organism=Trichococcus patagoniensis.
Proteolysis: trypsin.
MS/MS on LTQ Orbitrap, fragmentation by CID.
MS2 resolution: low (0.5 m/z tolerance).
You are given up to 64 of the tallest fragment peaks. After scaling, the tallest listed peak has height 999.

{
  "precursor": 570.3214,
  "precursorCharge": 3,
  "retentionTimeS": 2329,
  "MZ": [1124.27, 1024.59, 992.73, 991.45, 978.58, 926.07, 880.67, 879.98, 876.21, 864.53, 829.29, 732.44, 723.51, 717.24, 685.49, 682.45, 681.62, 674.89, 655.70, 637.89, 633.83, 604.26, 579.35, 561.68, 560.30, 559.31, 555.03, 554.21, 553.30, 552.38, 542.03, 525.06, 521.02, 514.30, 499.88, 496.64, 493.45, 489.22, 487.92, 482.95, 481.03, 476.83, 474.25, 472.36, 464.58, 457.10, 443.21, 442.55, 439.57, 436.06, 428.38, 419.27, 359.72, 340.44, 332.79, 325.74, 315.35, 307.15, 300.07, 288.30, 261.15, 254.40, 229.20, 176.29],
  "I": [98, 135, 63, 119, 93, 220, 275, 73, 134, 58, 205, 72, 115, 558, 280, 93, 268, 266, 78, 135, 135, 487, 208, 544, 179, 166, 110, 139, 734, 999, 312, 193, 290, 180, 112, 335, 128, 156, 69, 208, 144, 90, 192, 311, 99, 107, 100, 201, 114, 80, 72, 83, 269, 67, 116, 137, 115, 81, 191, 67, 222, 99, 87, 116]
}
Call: VTKPQGAFYLFPNVK, probability 99%
Mods: none
Chemical formula: C83H125N19O20
Matched intensity: 18%
Bond coverage: 6 of 14
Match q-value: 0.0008
Source protein: Aminotransferase (C8U37_10782, A0A2T5ILL0)
Species: Trichococcus patagoniensis
Observed mass: 1707.942 Da
Order taken from the database: V1-A7, P12-N13, V14-K15
Explained peaks: 457.10 (y4) | 604.26 (y5) | 717.24 (y6) | 514.30 (y8 2+) | 829.29 (b8) | 496.64 (b9 2+) | 732.44 (b13 2+) | 332.79 (b7-H2O 2+) | 487.92 (b9-H2O 2+) | 723.51 (b13-H2O 2+)